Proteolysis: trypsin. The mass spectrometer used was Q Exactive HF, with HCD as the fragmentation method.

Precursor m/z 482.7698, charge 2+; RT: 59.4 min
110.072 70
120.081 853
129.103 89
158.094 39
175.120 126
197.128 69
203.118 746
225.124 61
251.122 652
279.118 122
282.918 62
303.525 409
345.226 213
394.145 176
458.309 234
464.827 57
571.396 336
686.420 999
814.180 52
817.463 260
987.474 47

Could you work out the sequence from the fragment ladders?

The precursor is at m/z 482.7698, its charge is 2+, and its neutral mass is 963.525 Da.

y series (read from the C-terminus; start 19.018, water plus a proton):
y1 175.120: +156.102 = R
y3 345.226: +170.106 = a mass that would fit A + V, or G + L/I
y4 458.309: +113.083 = L/I
y5 571.396: +113.087 = L/I
y6 686.420: +115.024 = D
y7 817.463: +131.043 = M
Between the last y ion and the whole peptide (MH+): 147.07 = F

b-ion ladder, read starting at the N-terminus, from a single proton (1.007):
b2 279.118: +278.111 = a mass that would fit F + M
b3 394.145: +115.027 = D

These steps get as far as FMDLL[170.106]R, leaving the gaps open. Any L could be I.

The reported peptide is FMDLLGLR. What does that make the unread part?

170.106 = GL (calculated 170.106)
The whole peptide comes to 963.521 Da, against 963.525 measured.

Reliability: confident, 99%
Peak annotations: 120.08: imm F, 158.09: y1-NH3, 175.12: y1, 251.12: a2, 279.12: b2, 345.23: y3, 394.15: b3, 458.31: y4, 571.40: y5, 686.42: y6, 817.46: y7